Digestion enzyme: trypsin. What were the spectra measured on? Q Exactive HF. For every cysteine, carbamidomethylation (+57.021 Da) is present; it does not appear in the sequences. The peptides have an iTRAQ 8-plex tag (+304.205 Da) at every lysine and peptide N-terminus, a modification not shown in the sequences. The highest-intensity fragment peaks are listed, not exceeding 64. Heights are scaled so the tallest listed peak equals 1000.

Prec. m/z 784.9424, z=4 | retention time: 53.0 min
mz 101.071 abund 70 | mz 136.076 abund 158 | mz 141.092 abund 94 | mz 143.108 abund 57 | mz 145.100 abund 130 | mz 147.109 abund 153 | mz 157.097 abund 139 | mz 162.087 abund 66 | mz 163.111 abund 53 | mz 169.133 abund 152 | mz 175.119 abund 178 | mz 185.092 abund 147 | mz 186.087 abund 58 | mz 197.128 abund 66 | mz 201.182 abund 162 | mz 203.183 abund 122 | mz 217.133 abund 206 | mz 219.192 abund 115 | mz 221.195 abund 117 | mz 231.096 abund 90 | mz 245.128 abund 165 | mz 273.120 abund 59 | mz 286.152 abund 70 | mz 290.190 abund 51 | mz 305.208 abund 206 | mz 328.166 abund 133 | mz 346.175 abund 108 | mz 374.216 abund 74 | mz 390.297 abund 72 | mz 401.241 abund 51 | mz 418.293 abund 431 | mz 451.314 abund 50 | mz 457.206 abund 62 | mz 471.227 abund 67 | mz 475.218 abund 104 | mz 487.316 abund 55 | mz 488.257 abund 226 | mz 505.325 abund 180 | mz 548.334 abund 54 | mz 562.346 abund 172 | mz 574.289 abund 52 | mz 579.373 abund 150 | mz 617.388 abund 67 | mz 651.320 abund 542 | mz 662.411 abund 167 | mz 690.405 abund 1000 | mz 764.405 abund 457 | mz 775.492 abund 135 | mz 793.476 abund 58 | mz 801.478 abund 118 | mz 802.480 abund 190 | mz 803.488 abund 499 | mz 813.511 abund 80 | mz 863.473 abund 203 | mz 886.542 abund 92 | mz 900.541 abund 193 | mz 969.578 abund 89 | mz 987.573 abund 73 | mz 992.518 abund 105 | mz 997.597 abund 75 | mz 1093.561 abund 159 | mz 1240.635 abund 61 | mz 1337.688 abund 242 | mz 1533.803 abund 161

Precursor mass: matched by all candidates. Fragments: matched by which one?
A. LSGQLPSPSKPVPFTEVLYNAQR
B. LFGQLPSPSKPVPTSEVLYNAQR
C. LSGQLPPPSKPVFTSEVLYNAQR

Choice A (LSGQLPSPSKPVPFTEVLYNAQR).

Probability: 99%
Ion assignments: 690.405 (b4) | 651.320 (y5) | 803.488 (b5) | 764.405 (y6) | 418.293 (b1) | 1337.688 (y11) | 488.257 (y4) | 217.133 (internal PF-CO) | 863.473 (y7) | 900.541 (b6) | 802.480 (b10²⁺) | 505.325 (b2) | 175.119 (y1) | 562.346 (b3) | 662.411 (a4) | 245.128 (internal PF) | 1533.803 (y13) | 1093.561 (y9) | 136.076 (immonium Y) | 169.133 (internal PV-CO) | 185.092 (internal PS) | 157.097 (internal PS-CO) | 775.492 (a5) | 328.166 (internal PFT-H2O) | 801.478 (internal PSPSK) | 346.175 (internal PFT) | 992.518 (y8) | 475.218 (internal PFTE) | 231.096 (internal TE) | 969.578 (b7-H2O) | 813.511 (internal PSKPV) | 374.216 (y3) | 987.573 (b7) | 390.297 (a1) | 101.071 (immonium Q) | 286.152 (y2-NH3) | 471.227 (y4-NH3) | 617.388 (internal PSK) | 197.128 (internal PV) | 1240.635 (y10) | 273.120 (internal SGQ) | 793.476 (b10-H2O²⁺) | 186.087 (internal GQ) | 487.316 (b2-H2O) | 574.289 (internal PFTEV)